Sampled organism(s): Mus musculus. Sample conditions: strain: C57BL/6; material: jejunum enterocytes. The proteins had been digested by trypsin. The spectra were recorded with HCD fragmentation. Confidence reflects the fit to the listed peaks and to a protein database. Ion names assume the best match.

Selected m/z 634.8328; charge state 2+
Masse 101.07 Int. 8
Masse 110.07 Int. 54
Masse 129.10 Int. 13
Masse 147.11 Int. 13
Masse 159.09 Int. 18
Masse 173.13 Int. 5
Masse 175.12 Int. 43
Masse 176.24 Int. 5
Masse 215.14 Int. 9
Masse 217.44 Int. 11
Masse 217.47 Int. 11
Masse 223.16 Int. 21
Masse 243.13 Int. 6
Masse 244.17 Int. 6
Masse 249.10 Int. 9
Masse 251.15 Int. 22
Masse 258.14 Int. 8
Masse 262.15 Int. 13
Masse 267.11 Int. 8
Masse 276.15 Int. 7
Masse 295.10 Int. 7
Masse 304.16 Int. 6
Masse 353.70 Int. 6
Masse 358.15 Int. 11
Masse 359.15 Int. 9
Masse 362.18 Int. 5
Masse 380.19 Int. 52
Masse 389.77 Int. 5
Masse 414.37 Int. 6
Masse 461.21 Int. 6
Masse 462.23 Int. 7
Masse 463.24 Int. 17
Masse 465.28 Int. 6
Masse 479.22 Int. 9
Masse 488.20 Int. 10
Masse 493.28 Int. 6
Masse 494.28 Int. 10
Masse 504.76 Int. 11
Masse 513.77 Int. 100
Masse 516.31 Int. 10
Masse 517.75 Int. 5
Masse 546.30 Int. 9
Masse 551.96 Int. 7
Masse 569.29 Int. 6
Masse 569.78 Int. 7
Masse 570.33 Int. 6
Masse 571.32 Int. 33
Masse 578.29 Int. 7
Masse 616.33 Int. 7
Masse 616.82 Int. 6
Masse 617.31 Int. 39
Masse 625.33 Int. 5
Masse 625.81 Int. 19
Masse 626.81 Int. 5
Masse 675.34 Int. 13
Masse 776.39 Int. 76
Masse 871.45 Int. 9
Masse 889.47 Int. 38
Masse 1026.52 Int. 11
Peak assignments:
| m/z | ion |
|---|---|
| 175.12 | y1+ |
| 304.16 | y2+ |
| 546.30 | y4+ |
| 675.34 | y5+ |
| 776.39 | y6+ |
| 889.47 | y7+ |
| 513.77 | y8++ |
| 578.29 | y9++ |
| 243.13 | b2+ |
| 380.19 | b3+ |
| 362.18 | b6++ |
| 504.76 | y8-H2O++ |
| 569.29 | y9-H2O++ |
| 569.78 | y9-NH3++ |
| 215.14 | a2+ |
| 223.16 | HL-CO internal |
| 249.10 | EH-H2O internal |
| 251.15 | HL internal |
| 258.14 | KE internal |
| 267.11 | EH internal |
| 110.07 | imm. H |
Proposed peptide: LEHLTENKER - 0.99
Mods: none
Monoisotopic mass: 1267.6521 Da
Precursor error: -0.8 ppm
Cleavages seen: 8 of 9
Order not shown by the fragments: N7-K8